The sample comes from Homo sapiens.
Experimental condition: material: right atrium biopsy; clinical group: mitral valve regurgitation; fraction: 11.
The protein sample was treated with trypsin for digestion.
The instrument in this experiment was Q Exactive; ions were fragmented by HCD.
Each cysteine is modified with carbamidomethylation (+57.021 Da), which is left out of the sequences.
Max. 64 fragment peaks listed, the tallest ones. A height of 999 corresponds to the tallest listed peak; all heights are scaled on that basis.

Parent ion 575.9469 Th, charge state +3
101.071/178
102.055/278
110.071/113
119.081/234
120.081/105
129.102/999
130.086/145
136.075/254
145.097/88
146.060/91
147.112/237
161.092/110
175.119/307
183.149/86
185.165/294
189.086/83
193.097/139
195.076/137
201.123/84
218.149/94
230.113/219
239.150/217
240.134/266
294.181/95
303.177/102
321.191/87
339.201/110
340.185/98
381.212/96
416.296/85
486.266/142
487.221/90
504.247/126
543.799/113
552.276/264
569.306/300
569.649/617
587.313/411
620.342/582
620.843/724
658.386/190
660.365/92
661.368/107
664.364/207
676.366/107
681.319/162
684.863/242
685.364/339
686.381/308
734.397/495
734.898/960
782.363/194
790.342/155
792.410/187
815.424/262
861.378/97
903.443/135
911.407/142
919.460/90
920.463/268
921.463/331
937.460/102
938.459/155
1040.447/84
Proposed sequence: RLSETVEETEGNSFK (near certain)
Formula: C72H116N20O29; Theoretical neutral mass: 1724.8217 Da; Share of listed intensity explained: 31%; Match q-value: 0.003; Source protein: Titin (TTN, Q8WZ42); Organism: Homo sapiens
Annotated peaks: y1+ = 147.112; y2+ = 294.181; y3+ = 381.212; y5+ = 552.276; y6+ = 681.319; y7+ = 782.363; y8+ = 911.407; y9+ = 1040.447; b4+ = 486.266; b5+ = 587.313; b6+ = 686.381; b7+ = 815.424; y1-H2O+ = 129.102; y1-NH3+ = 130.086; b5-H2O+ = 569.306; a6+ = 658.386; Imm-E = 102.055; Imm-F = 120.081